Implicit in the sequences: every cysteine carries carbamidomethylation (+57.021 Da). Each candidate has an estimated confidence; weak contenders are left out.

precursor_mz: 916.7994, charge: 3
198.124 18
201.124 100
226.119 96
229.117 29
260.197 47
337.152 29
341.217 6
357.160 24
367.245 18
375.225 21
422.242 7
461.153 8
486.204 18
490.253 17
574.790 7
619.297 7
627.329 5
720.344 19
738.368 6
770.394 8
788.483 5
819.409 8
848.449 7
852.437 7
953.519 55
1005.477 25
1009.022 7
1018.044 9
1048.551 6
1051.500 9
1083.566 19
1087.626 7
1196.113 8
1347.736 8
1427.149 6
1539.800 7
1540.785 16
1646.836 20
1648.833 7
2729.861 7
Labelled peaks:
201.12: a2
226.12: internal PQ
953.52: y17^2
260.20: y2
229.12: b2
1005.48: y9
357.16: internal PQM
375.23: y3
1083.57: y19^2
720.34: y6
198.12: internal PQ-CO
486.20: internal EPQM
367.25: internal PLR
490.25: y4
1018.04: y18^2
770.39: y14^2
1196.11: y21^2
461.15: internal TEDD
819.41: y7
619.30: y5
1539.80: y14
1009.02: y18-H2O^2
848.45: y15^2
422.24: internal PPVQ
341.22: internal VQI
Candidates:
- DLEPQMEPLRPPVQIGEVTEDDLK [99%]
Modifications: none
Molecular formula: C119H194N30O42S
Theoretical neutral mass: 2747.3688 Da
Mass error: +2.8 ppm
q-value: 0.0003
Taxon: Glycine max
Observed mass: 2747.376 Da

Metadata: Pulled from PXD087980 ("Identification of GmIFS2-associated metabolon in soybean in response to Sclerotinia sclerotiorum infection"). Sample from Glycine max. Experimental condition: strain: Williams 82; material: stem; genotype: GmIFS2-YFP transgenic; treatment: Sclerotinia sclerotiorum infection; extract: anti-GFP co-immunoprecipitation. Proteolytic enzyme: trypsin. Spectra were acquired on Q Exactive.